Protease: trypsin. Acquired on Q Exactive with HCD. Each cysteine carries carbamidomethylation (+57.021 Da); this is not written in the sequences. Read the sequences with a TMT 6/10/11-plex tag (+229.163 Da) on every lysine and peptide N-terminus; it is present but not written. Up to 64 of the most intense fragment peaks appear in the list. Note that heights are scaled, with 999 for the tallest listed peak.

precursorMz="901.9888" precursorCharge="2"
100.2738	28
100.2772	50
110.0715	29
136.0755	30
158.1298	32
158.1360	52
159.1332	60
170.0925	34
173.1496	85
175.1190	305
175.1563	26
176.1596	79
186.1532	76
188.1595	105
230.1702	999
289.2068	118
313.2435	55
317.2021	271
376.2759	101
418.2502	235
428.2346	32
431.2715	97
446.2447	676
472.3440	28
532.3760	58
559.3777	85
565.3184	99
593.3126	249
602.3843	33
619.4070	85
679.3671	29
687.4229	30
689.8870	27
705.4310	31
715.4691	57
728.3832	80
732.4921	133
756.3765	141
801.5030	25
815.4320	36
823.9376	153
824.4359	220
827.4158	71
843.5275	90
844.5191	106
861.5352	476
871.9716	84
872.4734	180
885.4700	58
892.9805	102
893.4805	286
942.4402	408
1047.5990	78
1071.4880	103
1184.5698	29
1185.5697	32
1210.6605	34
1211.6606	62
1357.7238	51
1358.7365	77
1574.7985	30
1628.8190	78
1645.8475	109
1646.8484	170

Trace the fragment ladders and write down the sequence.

The precursor sits at m/z 901.9888 with charge 2+, so the neutral mass is 1801.963 Da.

y series, read from the C-terminus, starting from water plus a proton (19.018):
y1 175.1190: +156.1012 = R
y2 532.3760: +357.2570 = K(+229.16)
y3 619.4070: +87.0310 = S
y4 732.4921: +113.0851 = L/I
y5 861.5352: +129.0431 = E
y? 1047.5990: +186.0638 = a gap that fits W, or A + D, or E + G (order open)
y? 1210.6605: +163.0615 = Y
y? 1357.7238: +147.0633 = F
End of the y ladder to MH+: 445.25 = a gap that fits D + T, or E + S, after taking off the terminal +229.16 (order open)

The b ladder begins at 1.007 (a proton) and is read from the N-terminus:
b1 317.2021: +316.1948 = S with the terminal +229.16
b2 446.2447: +129.0426 = E
b3 593.3126: +147.0679 = F
b4 756.3765: +163.0639 = Y
b5 827.4158: +71.0393 = A
b6 942.4402: +115.0244 = D
b7 1071.4880: +129.0478 = E
b8 1184.5698: +113.0818 = L/I
What is left from the last b ion to MH+ less water: 600.39 = residues not identified by this step

The peptide assignment is SEFYADEISKR, for which the calculated mass is 1801.962 Da. These steps cannot tell L from I.

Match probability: 99%
Fragment ions: 136.0755 (immonium Y); 175.1190 (y1+); 230.1702 (tag ion); 289.2068 (a1+); 317.2021 (b1+); 418.2502 (a2+); 428.2346 (b2-H2O+); 431.2715 (y5++); 446.2447 (b2+); 532.3760 (y2+); 565.3184 (a3+); 593.3126 (b3+); 602.3843 (y3-NH3+); 619.4070 (y3+); 679.3671 (y9++); 687.4229 (int(EISK)); 715.4691 (y4-NH3+); 728.3832 (a4+); 732.4921 (y4+); 756.3765 (b4+); 827.4158 (b5+); 843.5275 (y5-H2O+); 861.5352 (y5+); 892.9805 (prec-H2O++); 893.4805 (prec-NH3++); 942.4402 (b6+); 1047.5990 (y7+); 1071.4880 (b7+); 1184.5698 (b8+); 1185.5697 (b8+ M+1); 1210.6605 (y8+); 1357.7238 (y9+); 1358.7365 (y9+ M+1)